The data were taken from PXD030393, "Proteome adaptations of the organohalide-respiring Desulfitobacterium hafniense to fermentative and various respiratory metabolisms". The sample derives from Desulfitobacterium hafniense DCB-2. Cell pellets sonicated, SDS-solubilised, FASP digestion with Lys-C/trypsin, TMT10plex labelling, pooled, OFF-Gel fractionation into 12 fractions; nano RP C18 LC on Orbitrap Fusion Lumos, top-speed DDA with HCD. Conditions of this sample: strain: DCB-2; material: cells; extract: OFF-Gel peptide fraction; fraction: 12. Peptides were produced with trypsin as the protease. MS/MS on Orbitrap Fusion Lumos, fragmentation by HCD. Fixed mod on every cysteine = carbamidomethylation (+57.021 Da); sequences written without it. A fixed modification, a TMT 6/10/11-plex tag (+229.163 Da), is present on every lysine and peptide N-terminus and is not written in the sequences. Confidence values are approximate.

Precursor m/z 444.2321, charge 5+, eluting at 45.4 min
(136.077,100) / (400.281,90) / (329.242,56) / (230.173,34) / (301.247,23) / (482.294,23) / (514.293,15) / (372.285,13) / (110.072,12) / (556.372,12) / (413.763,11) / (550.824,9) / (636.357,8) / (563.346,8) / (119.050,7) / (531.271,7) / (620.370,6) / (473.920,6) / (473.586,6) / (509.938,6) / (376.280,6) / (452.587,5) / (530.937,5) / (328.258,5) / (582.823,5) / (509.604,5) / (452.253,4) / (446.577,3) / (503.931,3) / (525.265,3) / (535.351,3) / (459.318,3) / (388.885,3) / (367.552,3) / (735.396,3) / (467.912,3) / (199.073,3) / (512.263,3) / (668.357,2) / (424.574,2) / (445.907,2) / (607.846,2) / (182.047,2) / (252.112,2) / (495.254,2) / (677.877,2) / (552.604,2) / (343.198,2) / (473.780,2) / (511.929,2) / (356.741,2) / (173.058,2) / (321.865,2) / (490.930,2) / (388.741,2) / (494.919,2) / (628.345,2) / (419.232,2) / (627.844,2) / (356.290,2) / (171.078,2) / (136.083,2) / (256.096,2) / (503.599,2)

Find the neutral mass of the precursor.
2216.124 Da, calculated as (m/z − 1.00728) × 5.

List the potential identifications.
VAYGDM(ox)GNHHNRPM(ox)K, probability 0.99

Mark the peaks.
376.280 y1, 388.741 y4++, 514.293 y6++, 343.198 y6+++, 582.823 y7++, 388.885 y7+++, 668.357 y9++, 445.907 y9+++, 494.919 y10+++, 329.242 b1, 400.281 b2, 563.346 b3, 620.370 b4, 735.396 b5, 459.318 y2-CH4SO, 556.372 y3-CH4SO, 356.741 y4-CH4SO++, 482.294 y6-CH4SO++, 550.824 y7-CH4SO++, 636.357 y9-CH4SO++, 301.247 a1, 372.285 a2, 535.351 a3, 173.058 int GD, 252.112 int NH, 110.072 imm(H), 136.077 imm(Y), 230.173 whole tag, 495.254 y10+++ M+1

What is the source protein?
Carbon monoxide dehydrogenase (Dhaf_0882, B8FX59), residues 146 to 160.

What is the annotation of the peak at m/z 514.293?
The signal at m/z 514.293 corresponds to y6++, namely the last 6 residues (HNRPMK), charge 2+.

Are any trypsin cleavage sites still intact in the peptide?
Missed sites: 0.